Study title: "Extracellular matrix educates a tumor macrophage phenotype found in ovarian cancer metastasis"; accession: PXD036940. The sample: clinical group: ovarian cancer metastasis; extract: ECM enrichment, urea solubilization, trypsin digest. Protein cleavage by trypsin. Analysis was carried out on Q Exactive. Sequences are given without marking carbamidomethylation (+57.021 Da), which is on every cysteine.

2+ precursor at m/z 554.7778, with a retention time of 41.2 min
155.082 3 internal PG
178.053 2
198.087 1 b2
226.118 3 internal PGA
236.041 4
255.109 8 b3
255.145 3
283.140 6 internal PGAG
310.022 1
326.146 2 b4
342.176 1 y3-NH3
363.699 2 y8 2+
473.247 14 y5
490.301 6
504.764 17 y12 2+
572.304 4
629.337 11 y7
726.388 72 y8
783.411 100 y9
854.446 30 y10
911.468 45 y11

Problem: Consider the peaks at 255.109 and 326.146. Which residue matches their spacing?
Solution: Gap 71.037: alanine (A), residue mass 71.037.

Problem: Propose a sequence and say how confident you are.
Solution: [+43.0058]-GPGAGPGVGGPSR
Match confidence: 85%

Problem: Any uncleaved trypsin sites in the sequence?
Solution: Missed cleavages: none.

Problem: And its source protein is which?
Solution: EMILIN-1 (EMILIN1, Q9Y6C2), residues 611 to 623.

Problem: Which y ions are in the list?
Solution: y5, y7, y8, y9, y10, y11 and y12.